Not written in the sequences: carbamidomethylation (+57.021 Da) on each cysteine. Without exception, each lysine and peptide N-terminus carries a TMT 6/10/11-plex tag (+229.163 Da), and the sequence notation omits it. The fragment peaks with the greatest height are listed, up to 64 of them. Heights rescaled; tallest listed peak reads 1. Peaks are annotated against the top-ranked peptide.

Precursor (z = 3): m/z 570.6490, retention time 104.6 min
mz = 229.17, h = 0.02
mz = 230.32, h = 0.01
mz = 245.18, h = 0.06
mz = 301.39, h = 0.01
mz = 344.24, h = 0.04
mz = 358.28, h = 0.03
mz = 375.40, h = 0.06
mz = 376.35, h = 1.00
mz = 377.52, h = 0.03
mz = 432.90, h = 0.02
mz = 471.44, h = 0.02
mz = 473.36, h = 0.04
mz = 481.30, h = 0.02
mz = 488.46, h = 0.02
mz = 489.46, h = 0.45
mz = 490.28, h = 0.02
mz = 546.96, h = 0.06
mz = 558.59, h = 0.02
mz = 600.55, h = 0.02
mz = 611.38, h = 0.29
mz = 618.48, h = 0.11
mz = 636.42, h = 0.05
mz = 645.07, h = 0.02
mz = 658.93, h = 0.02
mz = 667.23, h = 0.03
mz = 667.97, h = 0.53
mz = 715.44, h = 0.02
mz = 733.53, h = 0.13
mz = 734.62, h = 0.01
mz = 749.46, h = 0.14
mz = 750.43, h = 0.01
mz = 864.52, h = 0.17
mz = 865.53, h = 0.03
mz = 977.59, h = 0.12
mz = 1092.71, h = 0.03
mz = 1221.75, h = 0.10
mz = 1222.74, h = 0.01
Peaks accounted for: 245.18 is y2++, 301.39 is b1+, 375.40 is b5++, 376.35 is y1+, 377.52 is y1+ isotope, 432.90 is b6++, 473.36 is b3+, 489.46 is y2+, 490.28 is y2+ isotope, 546.96 is b8++, 611.38 is b9++, 618.48 is y3+, 636.42 is b4+, 658.93 is b10-H2O++, 667.97 is b10++, 715.44 is y4-H2O+, 733.53 is y4+, 734.62 is y4+ isotope, 749.46 is b5+, 750.43 is b5+ isotope, 864.52 is b6+, 865.53 is b6+ isotope, 977.59 is b7+, 1092.71 is b8+, 1221.75 is b9+, 1222.74 is b9+ isotope
Best match: ADGYIDLDELK
Match confidence: 0.99
Modifications: only the fixed ones
Mass error: -2.2 ppm
Source protein: Troponin C, slow skeletal and cardiac muscles (Tnnc1, P19123)
Protein's organism: Mus musculus

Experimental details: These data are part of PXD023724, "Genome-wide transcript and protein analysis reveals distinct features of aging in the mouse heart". Species sampled: Mus musculus. Experimental condition: strain: Diversity Outbred; material: heart; mixed in run: 10 mice of ages 6, 12 and 18 months, both sexes. The peptides result from digestion with trypsin. Acquisition details: instrument Orbitrap Fusion, fragmentation CID. Fragment tolerance: 0.5 m/z.